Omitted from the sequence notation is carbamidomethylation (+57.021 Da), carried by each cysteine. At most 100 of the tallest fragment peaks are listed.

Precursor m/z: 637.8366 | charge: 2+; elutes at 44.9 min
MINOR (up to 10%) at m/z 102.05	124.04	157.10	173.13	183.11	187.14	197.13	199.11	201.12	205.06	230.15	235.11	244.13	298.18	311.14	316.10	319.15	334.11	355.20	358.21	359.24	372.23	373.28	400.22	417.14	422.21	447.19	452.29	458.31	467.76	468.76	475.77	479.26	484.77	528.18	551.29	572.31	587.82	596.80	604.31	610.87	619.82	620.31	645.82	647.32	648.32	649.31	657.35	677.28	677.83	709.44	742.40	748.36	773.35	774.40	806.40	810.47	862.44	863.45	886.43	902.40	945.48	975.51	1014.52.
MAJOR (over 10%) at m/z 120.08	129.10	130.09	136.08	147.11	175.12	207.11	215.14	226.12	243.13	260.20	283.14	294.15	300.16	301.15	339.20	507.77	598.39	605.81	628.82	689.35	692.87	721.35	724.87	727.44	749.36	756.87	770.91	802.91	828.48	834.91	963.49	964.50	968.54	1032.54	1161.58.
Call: LEGM[+15.9949]TEPQILK
P(correct): 99%
Other candidates: -
Elemental formula: C55H95N13O19S | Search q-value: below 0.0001 | Protein's organism: Pisum sativum
Assignments: immonium E = 102.05 | y1-H2O = 129.10 | y1-NH3 = 130.09 | y1 = 147.11 | a2 = 215.14 | b2 = 243.13 | y2 = 260.20 | b3 = 300.16 | int. EGM[+15.9949]-H2O = 316.10 | int. EGM[+15.9949] = 334.11 | int. PQI = 339.20 | y3 = 373.28 | b4 = 447.19 | int. PQIL = 452.29 | y8-H2O++ = 479.26 | y9-H2O++ = 507.77 | y5 = 598.39 | b6 = 677.28 | y6 = 727.44 | y7-H2O = 810.47 | y7 = 828.48 | b8 = 902.40 | y9-CH4SO = 968.54 | y8 = 975.51 | y9 = 1032.54 | y10 = 1161.58

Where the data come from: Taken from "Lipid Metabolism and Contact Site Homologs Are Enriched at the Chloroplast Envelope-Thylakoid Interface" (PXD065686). The sample under study is from Lathyrus oleraceus. Conditions of this sample: material: chloroplast membrane fraction; extract: sucrose gradient membrane fraction, in-gel tryptic digest. Proteins were proteolysed with trypsin. The peptides were measured on Orbitrap Eclipse.